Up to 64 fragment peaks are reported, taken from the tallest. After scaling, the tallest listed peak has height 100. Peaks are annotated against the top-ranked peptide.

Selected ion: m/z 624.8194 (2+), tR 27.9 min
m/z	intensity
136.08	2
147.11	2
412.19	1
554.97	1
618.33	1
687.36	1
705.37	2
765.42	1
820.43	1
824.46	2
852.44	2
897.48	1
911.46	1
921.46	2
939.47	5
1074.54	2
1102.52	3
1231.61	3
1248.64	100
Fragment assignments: 147.11 y1 +K, 618.33 b5, 705.37 b6 +S, 852.44 b7 +F, 939.47 b8 +S, 1102.52 b9 +Y, 1074.54 y9-H2O, 687.36 b6-H2O, 921.46 b8-H2O, 1248.64 p
Possible peptides:
* RIQYGSFSYK, 0.90
Mods: none
Formula: C58H85N15O16
Monoisotopic mass: 1247.6299 Da
Matched intensity: 88%
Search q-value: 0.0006
Residues whose order the peaks leave open: R1-G5

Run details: The protease used was trypsin.